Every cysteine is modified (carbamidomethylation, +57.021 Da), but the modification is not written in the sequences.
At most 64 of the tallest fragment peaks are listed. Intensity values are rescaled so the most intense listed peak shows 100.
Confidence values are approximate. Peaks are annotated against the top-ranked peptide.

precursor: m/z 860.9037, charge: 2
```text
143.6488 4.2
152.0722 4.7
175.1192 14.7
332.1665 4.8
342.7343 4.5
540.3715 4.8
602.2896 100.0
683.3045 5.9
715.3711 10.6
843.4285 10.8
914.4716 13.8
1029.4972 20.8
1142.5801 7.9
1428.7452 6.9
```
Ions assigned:
175.1192 y1
332.1665 b3
602.2896 y5
715.3711 y6
843.4285 y7
914.4716 y8
1029.4972 y9
1142.5801 y10
Proposed peptide: LAM[Oxidation]CSLDAQIPSQDR - confident
Formula: C69H117N21O26S2
Mass error: +0.5 ppm
Species: Pseudomonas aeruginosa

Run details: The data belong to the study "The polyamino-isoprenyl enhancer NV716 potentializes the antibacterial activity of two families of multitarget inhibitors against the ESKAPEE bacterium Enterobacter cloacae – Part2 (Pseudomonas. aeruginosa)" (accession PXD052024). Organism(s): Pseudomonas aeruginosa BWHPSA046. Conditions of this sample: strain: PAO1; material: total cell lysate; extract: streptavidin enrichment of desthiobiotin-clicked proteins. Digestion: trypsin. Mass spectrometer: Q Exactive Plus. Processing: isotope clusters collapsed and converted to charge 1; other peaks left as measured.